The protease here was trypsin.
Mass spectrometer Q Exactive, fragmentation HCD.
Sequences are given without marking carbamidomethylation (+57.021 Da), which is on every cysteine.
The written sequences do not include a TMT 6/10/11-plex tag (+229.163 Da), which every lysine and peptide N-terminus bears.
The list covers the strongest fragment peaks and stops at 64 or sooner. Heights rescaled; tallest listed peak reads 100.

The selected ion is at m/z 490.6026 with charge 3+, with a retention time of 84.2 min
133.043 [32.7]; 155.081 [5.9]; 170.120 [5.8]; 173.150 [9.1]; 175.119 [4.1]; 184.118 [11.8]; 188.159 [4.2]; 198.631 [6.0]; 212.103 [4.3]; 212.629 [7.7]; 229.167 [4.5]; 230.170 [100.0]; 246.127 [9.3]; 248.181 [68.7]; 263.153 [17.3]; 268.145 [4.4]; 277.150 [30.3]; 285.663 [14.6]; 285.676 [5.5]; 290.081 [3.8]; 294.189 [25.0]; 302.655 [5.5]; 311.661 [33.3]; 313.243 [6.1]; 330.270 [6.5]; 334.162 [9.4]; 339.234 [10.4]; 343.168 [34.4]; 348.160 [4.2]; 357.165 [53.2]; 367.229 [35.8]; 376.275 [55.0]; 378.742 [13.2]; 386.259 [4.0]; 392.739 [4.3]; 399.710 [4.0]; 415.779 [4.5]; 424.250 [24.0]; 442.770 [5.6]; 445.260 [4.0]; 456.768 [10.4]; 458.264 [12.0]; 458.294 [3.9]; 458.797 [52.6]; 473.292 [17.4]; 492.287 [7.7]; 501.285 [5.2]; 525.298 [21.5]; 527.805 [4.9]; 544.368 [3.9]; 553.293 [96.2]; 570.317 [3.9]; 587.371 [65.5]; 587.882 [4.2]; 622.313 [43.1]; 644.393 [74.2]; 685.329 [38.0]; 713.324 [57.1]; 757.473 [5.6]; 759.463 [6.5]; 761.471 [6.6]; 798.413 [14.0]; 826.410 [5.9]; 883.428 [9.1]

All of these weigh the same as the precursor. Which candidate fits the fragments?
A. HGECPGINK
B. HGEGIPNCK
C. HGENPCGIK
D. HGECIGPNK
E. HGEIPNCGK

Choose D, HGECIGPNK.

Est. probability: 99%
Labelled peaks: 133.043 is Imm-C(cam) | 155.081 is int GP | 184.118 is b1²⁺ | 212.103 is int PN | 212.629 is b2²⁺ | 230.170 is tag ion | 268.145 is b3-H2O²⁺ | 277.150 is b3²⁺ | 285.676 is y3-NH3²⁺ | 290.081 is int EC | 294.189 is y3²⁺ | 339.234 is a1 | 348.160 is b4-H2O²⁺ | 357.165 is b4²⁺ | 367.229 is b1 | 376.275 is y1 | 424.250 is b2 | 473.292 is y2-NH3 | 525.298 is a3 | 553.293 is b3 | 587.371 is y3 | 644.393 is y4 | 685.329 is a4 | 713.324 is b4 | 757.473 is y5 | 798.413 is a5 | 826.410 is b5 | 883.428 is b6